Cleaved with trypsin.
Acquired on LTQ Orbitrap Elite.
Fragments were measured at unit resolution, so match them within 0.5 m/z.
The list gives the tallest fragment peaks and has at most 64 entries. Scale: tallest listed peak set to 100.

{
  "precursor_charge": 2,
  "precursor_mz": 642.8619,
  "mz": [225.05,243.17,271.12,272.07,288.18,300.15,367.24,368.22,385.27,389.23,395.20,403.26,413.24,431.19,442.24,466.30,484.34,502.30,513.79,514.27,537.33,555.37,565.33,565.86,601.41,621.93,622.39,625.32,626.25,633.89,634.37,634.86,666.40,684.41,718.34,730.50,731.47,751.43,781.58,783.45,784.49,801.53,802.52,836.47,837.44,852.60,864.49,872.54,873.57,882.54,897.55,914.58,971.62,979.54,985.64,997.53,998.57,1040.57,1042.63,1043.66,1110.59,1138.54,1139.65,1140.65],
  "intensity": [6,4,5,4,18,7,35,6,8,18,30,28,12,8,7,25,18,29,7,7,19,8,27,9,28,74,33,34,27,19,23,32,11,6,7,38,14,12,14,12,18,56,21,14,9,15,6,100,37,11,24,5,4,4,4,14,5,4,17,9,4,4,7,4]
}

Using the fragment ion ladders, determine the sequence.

Charge 2+ and m/z 642.8619 put the neutral mass of the precursor at 1283.709 Da.

y series (read from the C-terminus; start 19.018, water plus a proton):
y2 288.18: +269.16 = a mass that would fit L/I + R
y3 403.26: +115.08 = D
y4 502.30: +99.04 = V
y5 601.41: +99.11 = V
y6 730.50: +129.09 = E
y7 801.53: +71.03 = A
y8 872.54: +71.01 = A
y9 985.64: +113.10 = L/I
y10 1042.63: +56.99 = G
Final y -> MH+: 242.09 = a mass that would fit E + L/I, or K/Q + N

b series read N-terminus first; origin at a proton (1.007):
b2 243.17: +242.16 = a mass that would fit E + L/I, or K/Q + N
b3 300.15: +56.98 = G
b4 413.24: +113.09 = L/I
b5 484.34: +71.10 = A
b6 555.37: +71.03 = A
b7 684.41: +129.04 = E
b8 783.45: +99.04 = V
b9 882.54: +99.09 = V
b10 997.53: +114.99 = D
b11 1110.59: +113.06 = L/I
MH+ - H2O - last b ion: 156.12 = R

The steps fix [242.16]GLAAEVVDLR, where a mass stands for residues that they leave open. Leu and Ile weigh the same, so both are written L.

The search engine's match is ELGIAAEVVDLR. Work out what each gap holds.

242.16 Da is EL, whose residues add up to 242.127.
The peptide's calculated mass is 1283.709 Da.

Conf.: near certain
Fragment ions: b2-H2O+ 225.05 | b2+ 243.17 | y2+ 288.18 | b3+ 300.15 | a4+ or y3-H2O+ 385.27 | b4-H2O+ 395.20 | y3+ 403.26 | b4+ 413.24 | b5-H2O+ 466.30 | b5+ 484.34 | y4+ 502.30 | b6-H2O+ 537.33 | b6+ 555.37 | y5+ 601.41 | p-H2O++ 633.89 | b7-H2O+ 666.40 | b7+ 684.41 | y6+ 730.50 | y6+ 13C 731.47 | b8+ 783.45 | y7-NH3+ 784.49 | y7+ 801.53 | y7+ 13C 802.52 | b9-H2O+ 864.49 | y8+ 872.54 | y8+ 13C 873.57 | b9+ 882.54 | b10-H2O+ 979.54 | y9+ 985.64 | b10+ 997.53 | b10+ 13C 998.57 | y10+ 1042.63 | y10+ 13C 1043.66 | b11+ 1110.59